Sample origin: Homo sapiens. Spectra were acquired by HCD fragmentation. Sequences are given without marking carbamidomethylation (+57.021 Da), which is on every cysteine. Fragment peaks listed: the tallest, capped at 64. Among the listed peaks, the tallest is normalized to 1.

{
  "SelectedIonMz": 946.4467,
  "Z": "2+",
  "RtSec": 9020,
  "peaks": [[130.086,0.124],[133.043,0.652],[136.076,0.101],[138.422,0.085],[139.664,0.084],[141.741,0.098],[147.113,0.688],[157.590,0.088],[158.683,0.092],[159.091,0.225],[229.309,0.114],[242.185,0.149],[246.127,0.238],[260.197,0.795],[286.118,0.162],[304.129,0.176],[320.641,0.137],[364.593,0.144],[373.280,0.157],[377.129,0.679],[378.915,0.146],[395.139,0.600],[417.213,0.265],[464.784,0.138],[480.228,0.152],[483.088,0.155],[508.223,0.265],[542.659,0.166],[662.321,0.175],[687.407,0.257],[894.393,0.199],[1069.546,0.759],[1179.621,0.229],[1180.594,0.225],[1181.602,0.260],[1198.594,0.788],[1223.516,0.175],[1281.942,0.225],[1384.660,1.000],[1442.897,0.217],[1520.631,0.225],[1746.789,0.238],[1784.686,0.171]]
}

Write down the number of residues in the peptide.
Number of residues: 15.

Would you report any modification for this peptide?
Modifications to report: none.

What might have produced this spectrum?
FSCIWEMNHNAEILK, almost certain, 99%

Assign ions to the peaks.
  130.086 y1-NH3
  133.043 imm C(cam)
  147.113 y1
  159.091 imm W
  242.185 y2-H2O
  260.197 y2
  373.280 y3
  377.129 b3-H2O
  395.139 b3
  480.228 a4
  508.223 b4
  687.407 y6
  1069.546 y9
  1198.594 y10
  1384.660 y11

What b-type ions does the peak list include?
b3 and b4.

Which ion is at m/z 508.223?
Ion: b4. m/z: 508.223. Corresponds to the first 4 residues (FSCI), charge 1+.

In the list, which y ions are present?
y1, y2, y3, y6, y9, y10 and y11.

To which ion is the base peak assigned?
m/z 1384.660 is labelled y11, which refers to the last 11 residues (WEMNHNAEILK), charge 1+.